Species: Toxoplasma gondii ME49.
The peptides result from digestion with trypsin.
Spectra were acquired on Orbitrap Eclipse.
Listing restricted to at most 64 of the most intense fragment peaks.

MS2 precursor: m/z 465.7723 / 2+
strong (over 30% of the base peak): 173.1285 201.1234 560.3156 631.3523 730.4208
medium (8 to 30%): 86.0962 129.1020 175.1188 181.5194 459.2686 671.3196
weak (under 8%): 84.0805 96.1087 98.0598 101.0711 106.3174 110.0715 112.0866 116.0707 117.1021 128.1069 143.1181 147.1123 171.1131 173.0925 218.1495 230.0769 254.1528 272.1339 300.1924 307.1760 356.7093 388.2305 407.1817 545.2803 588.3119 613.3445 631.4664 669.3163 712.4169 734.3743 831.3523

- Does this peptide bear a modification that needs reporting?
  No reportable modification.

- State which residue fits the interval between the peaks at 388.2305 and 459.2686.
  With a residue mass of 71.0371, alanine (A) matches the gap of 71.0381.

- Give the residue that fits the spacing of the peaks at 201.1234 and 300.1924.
  A residue mass of 99.0684, that of valine (V), matches the observed gap of 99.0690.

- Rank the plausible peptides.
  TVVATAVNR
ID confidence: 0.99

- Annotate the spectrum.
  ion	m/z
y1	175.1188
y3	388.2305
y4	459.2686
y5	560.3156
y6	631.3523
y7	730.4208
b2	201.1234
b3	300.1924
y2-NH3	272.1339
y6-H2O	613.3445
y6-H2O^2	307.1760
y7-H2O	712.4169
y7-H2O^2	356.7093
a2	173.1285
internal VA-CO	143.1181
internal VA	171.1131
internal AT	173.0925
immonium R-NH3	112.0866

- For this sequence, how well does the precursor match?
  Since the calculated m/z is 465.7720, the error works out to +0.7 ppm.

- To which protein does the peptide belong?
  SPRY domain-containing protein (TGME49_293060, A0A125YSA5), residues 641 to 649.

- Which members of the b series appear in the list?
  b2 and b3.

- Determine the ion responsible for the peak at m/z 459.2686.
  m/z 459.2686 represents y4, namely the last 4 residues (AVNR), charge 1+.